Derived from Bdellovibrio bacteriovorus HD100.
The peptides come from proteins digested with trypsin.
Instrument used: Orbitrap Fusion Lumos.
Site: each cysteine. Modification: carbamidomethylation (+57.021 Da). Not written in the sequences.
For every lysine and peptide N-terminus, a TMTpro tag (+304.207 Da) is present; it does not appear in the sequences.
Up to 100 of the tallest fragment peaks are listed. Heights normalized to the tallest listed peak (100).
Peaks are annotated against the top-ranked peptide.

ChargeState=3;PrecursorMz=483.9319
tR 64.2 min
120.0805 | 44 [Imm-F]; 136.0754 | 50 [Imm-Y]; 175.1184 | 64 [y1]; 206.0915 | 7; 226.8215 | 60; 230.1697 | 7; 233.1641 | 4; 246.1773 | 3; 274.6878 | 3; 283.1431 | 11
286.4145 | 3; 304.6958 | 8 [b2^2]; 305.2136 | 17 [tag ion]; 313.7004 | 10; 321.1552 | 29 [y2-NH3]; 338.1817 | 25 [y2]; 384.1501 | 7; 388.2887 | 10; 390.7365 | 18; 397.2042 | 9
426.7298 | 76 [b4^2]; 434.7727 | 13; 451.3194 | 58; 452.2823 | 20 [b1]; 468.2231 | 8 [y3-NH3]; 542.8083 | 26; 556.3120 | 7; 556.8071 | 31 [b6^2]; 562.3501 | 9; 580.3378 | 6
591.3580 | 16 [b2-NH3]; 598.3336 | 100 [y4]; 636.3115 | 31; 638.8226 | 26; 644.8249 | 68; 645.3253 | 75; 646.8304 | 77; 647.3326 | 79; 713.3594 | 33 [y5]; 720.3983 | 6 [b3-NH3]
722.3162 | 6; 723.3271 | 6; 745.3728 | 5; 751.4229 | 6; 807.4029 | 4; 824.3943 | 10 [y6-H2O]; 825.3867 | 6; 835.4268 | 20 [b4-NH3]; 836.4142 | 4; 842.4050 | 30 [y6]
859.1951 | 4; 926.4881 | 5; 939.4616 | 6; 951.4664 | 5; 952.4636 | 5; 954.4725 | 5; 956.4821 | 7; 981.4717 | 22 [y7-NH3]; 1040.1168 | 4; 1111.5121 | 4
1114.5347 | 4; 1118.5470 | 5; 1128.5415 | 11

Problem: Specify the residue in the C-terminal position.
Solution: Arginine, symbol R.

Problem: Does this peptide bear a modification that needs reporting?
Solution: No, nothing to report.

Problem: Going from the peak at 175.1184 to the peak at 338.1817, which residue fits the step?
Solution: Delta = 163.0633; match: tyrosine (Y) (residue mass 163.0633).

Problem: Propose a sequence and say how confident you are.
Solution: FREDLFYR
Conf.: near certain, 99%
Not ruled out: none

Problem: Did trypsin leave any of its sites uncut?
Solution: 1 (after R2).

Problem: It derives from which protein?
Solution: NtrC family transcriptional regulator (Bd1891, Q6MLW2), residues 368 to 375; the same sequence is also encoded elsewhere (other genes: 4).

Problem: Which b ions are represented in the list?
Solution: b1, b2, b4 and b6.